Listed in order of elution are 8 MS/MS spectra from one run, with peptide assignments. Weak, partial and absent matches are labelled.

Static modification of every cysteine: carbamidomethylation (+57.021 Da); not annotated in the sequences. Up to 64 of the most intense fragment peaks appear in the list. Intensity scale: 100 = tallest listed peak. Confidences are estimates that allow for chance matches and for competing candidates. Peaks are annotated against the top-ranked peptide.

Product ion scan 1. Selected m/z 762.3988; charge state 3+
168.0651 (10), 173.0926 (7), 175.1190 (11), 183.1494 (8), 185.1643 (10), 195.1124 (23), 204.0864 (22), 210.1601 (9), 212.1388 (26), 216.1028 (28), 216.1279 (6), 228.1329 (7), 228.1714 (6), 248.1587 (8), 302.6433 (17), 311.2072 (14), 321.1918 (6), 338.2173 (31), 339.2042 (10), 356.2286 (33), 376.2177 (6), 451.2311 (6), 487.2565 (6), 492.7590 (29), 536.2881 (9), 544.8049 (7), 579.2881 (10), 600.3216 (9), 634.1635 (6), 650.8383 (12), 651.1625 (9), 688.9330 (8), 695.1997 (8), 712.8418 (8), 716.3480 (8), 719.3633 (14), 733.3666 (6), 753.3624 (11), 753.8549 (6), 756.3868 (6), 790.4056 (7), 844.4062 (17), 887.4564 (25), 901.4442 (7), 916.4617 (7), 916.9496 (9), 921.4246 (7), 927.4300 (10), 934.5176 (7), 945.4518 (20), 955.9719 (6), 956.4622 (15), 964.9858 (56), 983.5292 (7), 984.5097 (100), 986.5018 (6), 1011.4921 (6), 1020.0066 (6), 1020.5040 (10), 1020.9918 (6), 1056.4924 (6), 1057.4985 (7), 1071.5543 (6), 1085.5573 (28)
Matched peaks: 248.16 = y2, 376.22 = y3, 719.36 = y6, 790.41 = y7, 887.46 = y8, 984.51 = y9, 492.76 = y9²⁺, 1085.56 = y10, 916.46 = y16²⁺, 964.99 = y17²⁺, 228.17 = b2, 356.23 = b3, 934.52 = b8, 1071.55 = b9, 536.29 = b9²⁺, 600.32 = b10²⁺, 650.84 = b11²⁺, 487.26 = y4-NH3, 955.97 = y17-H2O²⁺, 956.46 = y17-NH3²⁺, 1020.01 = y18-H2O²⁺, 1020.50 = y18-NH3²⁺, 210.16 = b2-H2O, 338.22 = b3-H2O, 339.20 = b3-NH3, 756.39 = parent-NH3³⁺, 195.11 = PP internal, 228.13 = VQ internal, 451.23 = QPPQ internal, 579.29 = PPQQQ internal, 716.35 = PPQQQH internal
Sequence: KVQPPQQQHQTPPASQQQTK picked at isotope +1
Certainty: 99%

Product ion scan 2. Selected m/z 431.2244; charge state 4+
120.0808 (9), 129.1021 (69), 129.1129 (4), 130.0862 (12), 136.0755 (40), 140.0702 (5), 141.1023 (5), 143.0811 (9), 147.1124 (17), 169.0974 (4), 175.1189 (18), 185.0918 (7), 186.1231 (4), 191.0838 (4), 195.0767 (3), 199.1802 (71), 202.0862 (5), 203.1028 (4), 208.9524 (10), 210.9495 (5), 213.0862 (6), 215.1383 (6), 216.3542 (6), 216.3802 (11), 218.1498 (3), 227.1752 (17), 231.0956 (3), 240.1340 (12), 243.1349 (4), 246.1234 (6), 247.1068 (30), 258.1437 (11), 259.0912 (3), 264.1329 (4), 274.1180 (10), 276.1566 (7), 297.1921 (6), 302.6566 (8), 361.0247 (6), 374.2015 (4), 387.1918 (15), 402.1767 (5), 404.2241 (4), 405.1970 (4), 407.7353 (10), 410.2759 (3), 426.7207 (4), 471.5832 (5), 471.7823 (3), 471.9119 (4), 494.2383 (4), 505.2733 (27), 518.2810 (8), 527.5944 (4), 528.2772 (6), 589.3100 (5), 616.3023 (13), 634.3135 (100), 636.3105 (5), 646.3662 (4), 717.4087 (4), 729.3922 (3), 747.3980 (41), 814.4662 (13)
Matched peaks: 147.11 = y1, 276.16 = y2, 405.20 = y3, 203.10 = y3²⁺, 518.28 = y4, 646.37 = y5, 717.41 = y6, 814.47 = y7, 407.74 = y7²⁺, 471.78 = y8²⁺, 129.10 = y1-H2O, 130.09 = y1-NH3, 258.14 = y2-H2O, 387.19 = y3-H2O, 274.12 = b2-H2O, 402.18 = b3-H2O, 264.13 = a2, 426.72 = parent-NH3⁴⁺, 297.19 = KPA internal, 410.28 = PAKI internal, 136.08 = Imm-Y
Sequence: QYQTEEKPAKIEEK picked at isotope +1
Certainty: 99%

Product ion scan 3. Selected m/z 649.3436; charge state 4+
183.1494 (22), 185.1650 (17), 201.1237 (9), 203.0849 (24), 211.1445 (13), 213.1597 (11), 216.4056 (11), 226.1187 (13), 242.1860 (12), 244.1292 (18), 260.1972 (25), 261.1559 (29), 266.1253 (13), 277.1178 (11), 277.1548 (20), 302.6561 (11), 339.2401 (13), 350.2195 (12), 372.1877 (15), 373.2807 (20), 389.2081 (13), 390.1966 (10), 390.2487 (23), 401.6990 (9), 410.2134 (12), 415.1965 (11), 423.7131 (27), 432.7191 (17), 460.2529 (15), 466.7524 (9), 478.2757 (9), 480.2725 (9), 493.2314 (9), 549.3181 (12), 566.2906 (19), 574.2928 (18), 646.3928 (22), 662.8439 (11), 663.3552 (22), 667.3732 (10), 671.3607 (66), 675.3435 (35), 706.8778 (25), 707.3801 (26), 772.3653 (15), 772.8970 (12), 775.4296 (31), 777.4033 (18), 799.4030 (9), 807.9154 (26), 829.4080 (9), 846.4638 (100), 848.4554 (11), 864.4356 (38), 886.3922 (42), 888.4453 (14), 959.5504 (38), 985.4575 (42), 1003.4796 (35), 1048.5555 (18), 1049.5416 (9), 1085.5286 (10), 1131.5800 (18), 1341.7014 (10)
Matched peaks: 261.16 = y2, 389.21 = y3, 460.25 = y4, 574.29 = y5, 675.34 = y6, 888.45 = y8, 1003.48 = y9, 1131.58 = y10, 566.29 = y10²⁺, 1341.70 = y12, 671.36 = y12²⁺, 706.88 = y13²⁺, 807.92 = y15²⁺, 213.16 = b2, 350.22 = b3, 478.28 = b4, 549.32 = b5, 663.36 = b6, 777.40 = b7, 864.44 = b8, 432.72 = b8²⁺, 1048.56 = b10, 244.13 = y2-NH3, 372.19 = y3-NH3, 985.46 = y9-H2O, 493.23 = y9-H2O²⁺, 662.84 = y12-NH3²⁺, 799.40 = y15-NH3²⁺, 423.71 = b8-H2O²⁺, 185.17 = a2, 183.15 = PL-CO internal, 201.12 = SL internal, 203.08 = AM internal, 211.14 = PL internal, 242.19 = LK internal, 266.13 = HQ internal, 339.24 = PLK internal, 415.20 = TNAQ internal, 667.37 = PLKDNV internal, 707.38 = y13²⁺ M+1
Sequence: IVHQANNSLAMAPLKDNVTNAQNK picked at isotope +3
Certainty: 99%

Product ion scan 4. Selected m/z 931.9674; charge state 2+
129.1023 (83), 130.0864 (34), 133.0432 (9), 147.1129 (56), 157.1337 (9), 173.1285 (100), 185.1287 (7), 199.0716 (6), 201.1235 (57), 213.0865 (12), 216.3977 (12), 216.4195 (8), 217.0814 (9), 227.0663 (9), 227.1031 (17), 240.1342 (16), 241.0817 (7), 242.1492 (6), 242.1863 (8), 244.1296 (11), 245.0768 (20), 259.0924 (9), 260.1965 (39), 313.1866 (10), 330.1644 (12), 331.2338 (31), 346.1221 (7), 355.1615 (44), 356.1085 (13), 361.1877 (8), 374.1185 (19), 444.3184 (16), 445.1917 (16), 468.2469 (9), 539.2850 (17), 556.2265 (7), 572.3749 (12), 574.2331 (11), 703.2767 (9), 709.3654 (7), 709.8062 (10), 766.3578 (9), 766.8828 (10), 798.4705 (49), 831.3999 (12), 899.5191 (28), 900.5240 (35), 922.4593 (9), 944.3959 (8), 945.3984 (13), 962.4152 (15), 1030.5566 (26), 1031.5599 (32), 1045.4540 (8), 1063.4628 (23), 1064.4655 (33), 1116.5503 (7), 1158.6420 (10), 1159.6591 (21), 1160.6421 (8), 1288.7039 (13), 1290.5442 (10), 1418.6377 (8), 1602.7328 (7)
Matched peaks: 147.11 = y1, 260.20 = y2, 331.23 = y3, 444.32 = y4, 572.37 = y5, 798.47 = y7, 899.52 = y8, 1030.56 = y9, 1158.64 = y10, 201.12 = b2, 330.16 = b3, 445.19 = b4, 574.23 = b5, 703.28 = b6, 962.42 = b8, 1063.46 = b9, 129.10 = y1-H2O, 130.09 = y1-NH3, 242.19 = y2-H2O, 556.23 = b5-H2O, 944.40 = b8-H2O, 1045.45 = b9-H2O, 173.13 = a2, 922.46 = parent-NH3²⁺, 157.13 = LA-CO internal, 185.13 = LA internal, 217.08 = ED-CO internal, 227.07 = ED-H2O internal, 227.10 = PE internal, 241.08 = EE-H2O internal, 242.15 = QL internal, 245.08 = ED internal, 259.09 = EE internal, 313.19 = QLA internal, 355.16 = PEQ internal, 356.11 = EDE-H2O internal, 361.19 = KMT internal, 374.12 = EDE internal, 468.25 = PEQL internal, 539.29 = PEQLA internal, 900.52 = y8 M+1, 945.40 = b8-H2O M+1, 1031.56 = y9 M+1, 1064.47 = b9 M+1
Sequence: SLEDEEKMTPEQLAIK picked at isotope +2
Certainty: 99%

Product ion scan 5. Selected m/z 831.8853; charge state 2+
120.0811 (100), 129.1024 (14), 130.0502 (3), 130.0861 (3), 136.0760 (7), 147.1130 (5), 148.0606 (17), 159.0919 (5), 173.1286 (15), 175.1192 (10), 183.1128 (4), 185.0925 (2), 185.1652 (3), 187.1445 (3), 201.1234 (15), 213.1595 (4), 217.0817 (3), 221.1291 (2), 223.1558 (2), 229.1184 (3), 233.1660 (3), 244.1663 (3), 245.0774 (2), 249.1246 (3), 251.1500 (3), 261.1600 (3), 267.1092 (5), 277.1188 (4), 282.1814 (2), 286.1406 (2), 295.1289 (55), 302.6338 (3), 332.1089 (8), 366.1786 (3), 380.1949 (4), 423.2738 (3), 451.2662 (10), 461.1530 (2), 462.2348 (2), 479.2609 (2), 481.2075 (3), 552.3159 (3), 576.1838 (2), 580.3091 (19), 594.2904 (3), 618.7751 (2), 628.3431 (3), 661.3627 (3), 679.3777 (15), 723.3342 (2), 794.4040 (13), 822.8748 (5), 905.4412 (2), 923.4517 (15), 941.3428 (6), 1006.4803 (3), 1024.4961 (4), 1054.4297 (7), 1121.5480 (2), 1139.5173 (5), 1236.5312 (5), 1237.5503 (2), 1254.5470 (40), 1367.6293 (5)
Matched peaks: 148.06 = y1, 295.13 = y2, 201.12 = b2, 451.27 = b4, 580.31 = b5, 679.38 = b6, 794.40 = b7, 923.45 = b8, 1024.50 = b9, 1139.52 = b10, 1254.55 = b11, 1367.63 = b12, 130.05 = y1-H2O, 277.12 = y2-H2O, 183.11 = b2-H2O, 661.36 = b6-H2O, 905.44 = b8-H2O, 1006.48 = b9-H2O, 1236.53 = b11-H2O, 618.78 = b11-H2O²⁺, 173.13 = a2, 423.27 = a4, 552.32 = a5, 822.87 = parent-NH3²⁺, 185.17 = VL-CO internal, 213.16 = VL internal, 217.08 = TD internal, 223.16 = LH-CO internal, 229.12 = EV internal, 233.17 = IF-CO internal, 245.08 = DE internal, 251.15 = LH internal, 261.16 = IF internal, 267.11 = HE internal, 332.11 = TDD internal, 366.18 = HEV internal, 380.19 = LHE internal, 461.15 = DETD internal, 479.26 = VLHE internal, 481.21 = HEVD internal, 120.08 = Imm-F
Sequence: TVLHEVDETDDIFE picked at isotope +1
Certainty: 99%

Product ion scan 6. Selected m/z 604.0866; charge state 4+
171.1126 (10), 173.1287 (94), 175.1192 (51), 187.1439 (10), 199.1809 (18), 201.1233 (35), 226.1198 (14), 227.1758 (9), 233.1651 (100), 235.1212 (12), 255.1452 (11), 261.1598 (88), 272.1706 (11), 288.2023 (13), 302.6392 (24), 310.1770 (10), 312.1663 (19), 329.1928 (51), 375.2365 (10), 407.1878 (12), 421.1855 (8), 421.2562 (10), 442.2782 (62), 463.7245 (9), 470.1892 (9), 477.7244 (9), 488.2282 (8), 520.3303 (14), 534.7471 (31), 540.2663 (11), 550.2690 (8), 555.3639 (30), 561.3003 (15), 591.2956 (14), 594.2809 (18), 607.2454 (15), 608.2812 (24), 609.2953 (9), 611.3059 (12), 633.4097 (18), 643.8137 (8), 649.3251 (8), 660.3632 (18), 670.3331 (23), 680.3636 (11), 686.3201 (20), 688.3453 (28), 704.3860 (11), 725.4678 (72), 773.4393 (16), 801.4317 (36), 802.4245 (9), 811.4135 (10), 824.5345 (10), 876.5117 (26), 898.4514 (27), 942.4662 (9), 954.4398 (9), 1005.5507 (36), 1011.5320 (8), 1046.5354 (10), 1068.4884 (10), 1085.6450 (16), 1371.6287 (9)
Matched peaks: 175.12 = y1, 272.17 = y2, 329.19 = y3, 442.28 = y4, 555.36 = y5, 725.47 = y7, 824.53 = y8, 1085.65 = y10, 680.36 = y18³⁺, 261.16 = b2, 255.15 = y2-NH3, 312.17 = y3-NH3, 1011.53 = y18-NH3²⁺, 233.17 = a2, 470.19 = PQED internal, 607.25 = PQEDH internal
Sequence: IFIPQEDHPHINFVGLLIGPR picked at isotope +1
Certainty: 99%

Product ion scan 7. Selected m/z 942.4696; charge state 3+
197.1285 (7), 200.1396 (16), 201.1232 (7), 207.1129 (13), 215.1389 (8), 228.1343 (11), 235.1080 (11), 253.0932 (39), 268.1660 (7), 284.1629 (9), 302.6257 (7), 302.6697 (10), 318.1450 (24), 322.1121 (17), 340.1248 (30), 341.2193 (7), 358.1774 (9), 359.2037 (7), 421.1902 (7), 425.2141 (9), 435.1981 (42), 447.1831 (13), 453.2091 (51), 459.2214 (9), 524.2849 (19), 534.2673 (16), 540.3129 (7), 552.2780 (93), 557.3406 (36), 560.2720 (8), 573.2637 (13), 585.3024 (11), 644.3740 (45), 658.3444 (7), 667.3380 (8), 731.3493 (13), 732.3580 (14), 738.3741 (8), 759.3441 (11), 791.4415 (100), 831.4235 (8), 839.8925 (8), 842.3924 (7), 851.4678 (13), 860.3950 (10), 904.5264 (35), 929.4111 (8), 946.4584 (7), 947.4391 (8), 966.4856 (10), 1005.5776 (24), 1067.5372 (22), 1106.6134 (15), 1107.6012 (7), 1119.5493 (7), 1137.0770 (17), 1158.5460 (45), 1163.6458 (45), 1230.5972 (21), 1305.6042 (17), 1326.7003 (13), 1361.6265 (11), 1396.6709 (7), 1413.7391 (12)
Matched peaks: 557.34 = y5, 644.37 = y6, 791.44 = y7, 904.53 = y8, 1005.58 = y9, 1106.61 = y10, 1163.65 = y11, 1326.70 = y12, 1413.74 = y13, 1137.08 = y21²⁺, 253.09 = b2, 340.12 = b3, 453.21 = b4, 552.28 = b5, 534.27 = b10²⁺, 540.31 = y5-NH3, 322.11 = b3-H2O, 435.20 = b4-H2O, 425.21 = a4, 524.28 = a5, 197.13 = VP internal, 201.12 = SL internal, 207.11 = FS-CO internal, 215.14 = TI internal, 235.11 = FS internal, 284.16 = PSV internal, 358.18 = PPY internal, 459.22 = PPYT internal, 573.26 = PPYTGG internal
Sequence: DHSLVPPYTGGWTSYGTTIFSPSVVR picked at isotope +1
Certainty: 99%

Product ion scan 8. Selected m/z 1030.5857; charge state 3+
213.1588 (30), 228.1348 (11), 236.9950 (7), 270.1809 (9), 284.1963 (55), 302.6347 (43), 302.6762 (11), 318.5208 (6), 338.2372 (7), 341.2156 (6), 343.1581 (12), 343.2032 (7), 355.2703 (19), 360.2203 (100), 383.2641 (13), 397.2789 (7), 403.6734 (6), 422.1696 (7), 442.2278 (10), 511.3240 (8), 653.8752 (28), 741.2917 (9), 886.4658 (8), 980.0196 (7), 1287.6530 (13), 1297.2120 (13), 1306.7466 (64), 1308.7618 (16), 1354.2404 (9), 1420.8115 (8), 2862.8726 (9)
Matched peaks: 886.47 = y8, 1306.75 = y12, 653.88 = y12²⁺, 213.16 = b2, 284.20 = b3, 383.26 = b4, 355.27 = a4, 228.13 = GAV internal, 270.18 = VAV internal, 341.22 = ILN internal, 343.16 = DVQ internal, 442.23 = VDVQ internal
Sequence: IVAVIGAVVDVQFDDKLPPILNALEVQGR picked at isotope +1
Certainty: 60%
Next best: other - 40%

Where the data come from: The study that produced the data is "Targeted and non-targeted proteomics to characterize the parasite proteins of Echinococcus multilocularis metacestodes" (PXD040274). Species sampled: Echinococcus multilocularis. Sample conditions: material: metacestode vesicle tissue; method: nanoLC C18, Q Exactive, data-dependent label-free. The protease used was trypsin. The spectra were recorded with HCD fragmentation.